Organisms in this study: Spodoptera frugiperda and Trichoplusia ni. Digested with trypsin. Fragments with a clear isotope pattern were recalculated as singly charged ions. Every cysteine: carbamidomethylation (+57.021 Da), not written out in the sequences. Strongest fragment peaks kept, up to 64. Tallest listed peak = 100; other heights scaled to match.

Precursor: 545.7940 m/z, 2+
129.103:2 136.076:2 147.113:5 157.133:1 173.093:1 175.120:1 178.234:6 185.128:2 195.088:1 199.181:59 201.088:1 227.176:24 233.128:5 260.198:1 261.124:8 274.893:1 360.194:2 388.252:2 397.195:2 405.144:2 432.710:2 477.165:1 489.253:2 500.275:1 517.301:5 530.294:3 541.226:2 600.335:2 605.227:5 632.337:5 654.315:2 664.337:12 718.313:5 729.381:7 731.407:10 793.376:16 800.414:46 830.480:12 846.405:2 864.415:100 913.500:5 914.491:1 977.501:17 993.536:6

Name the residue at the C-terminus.
Lysine, i.e. K.

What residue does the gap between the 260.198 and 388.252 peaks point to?
A residue mass of 128.059, that of glutamine (Q), matches the observed gap of 128.054.

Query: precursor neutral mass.
The neutral mass is 1089.573 Da, from (m/z − 1.00728) × 2.

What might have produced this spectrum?
LLAEM(+15.99)EQIK, probability 99%

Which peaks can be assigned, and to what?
{"y1-H2O": 129.103, "y1": 147.113, "internal LA-CO": 157.133, "internal AE-CO": 173.093, "internal LA": 185.128, "a2": 199.181, "internal AE": 201.088, "b2": 227.176, "y2": 260.198, "y3": 388.252, "y6²⁺": 397.195, "internal M(+15.99)EQ": 405.144, "y7²⁺": 432.710, "internal AEM(+15.99)E": 477.165, "y8²⁺": 489.253, "y4-NH3": 500.275, "y4": 517.301, "y5-CH4SO": 600.335, "y5": 664.337, "y6-CH4SO": 729.381, "y6": 793.376, "y7-CH4SO": 800.414, "y7-H2O": 846.405, "y7": 864.415, "y8-CH4SO": 913.500, "y8": 977.501}

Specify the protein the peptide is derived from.
Gamma-taxilin (LOC113499300, A0A7E5W4D6, Trichoplusia ni), residues 239 to 247.

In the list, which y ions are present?
y1, y2, y3, y4, y5, y6, y7 and y8.

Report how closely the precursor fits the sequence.
We calculate m/z 545.7943, so the error is -0.5 ppm.

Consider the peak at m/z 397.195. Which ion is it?
m/z 397.195 is assigned as y6²⁺, that is, the last 6 residues (EMEQIK), charge 2+.